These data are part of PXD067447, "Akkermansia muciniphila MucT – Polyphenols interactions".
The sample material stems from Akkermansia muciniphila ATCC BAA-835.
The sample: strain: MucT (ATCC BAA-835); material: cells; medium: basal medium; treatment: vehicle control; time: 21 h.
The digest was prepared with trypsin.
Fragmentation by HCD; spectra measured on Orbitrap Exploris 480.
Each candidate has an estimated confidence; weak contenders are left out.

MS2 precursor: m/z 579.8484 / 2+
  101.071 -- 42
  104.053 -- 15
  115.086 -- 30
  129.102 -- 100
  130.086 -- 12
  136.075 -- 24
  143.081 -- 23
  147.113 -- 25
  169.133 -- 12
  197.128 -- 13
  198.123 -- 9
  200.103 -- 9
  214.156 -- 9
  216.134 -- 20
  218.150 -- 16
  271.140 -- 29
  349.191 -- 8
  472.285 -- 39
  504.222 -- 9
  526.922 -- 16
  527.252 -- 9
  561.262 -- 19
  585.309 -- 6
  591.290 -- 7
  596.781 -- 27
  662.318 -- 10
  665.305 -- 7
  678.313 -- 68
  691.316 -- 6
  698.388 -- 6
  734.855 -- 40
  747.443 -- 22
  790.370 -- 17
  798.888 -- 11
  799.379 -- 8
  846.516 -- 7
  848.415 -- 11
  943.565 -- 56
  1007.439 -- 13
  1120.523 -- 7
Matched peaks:
147.11 y(1) +K
747.44 y(6)
846.52 y(7) +V
943.57 y(8) +P
472.29 y(8)++
216.13 b(2) +SK
129.10 y(1)-H2O
130.09 y(1)-NH3
198.12 b(2)-H2O
585.31 int PVC(+71.04)IT
698.39 int PVC(+71.04)ITL
Proposed peptide: SKPVC(+71.04)ITLVK
Confidence: 0.35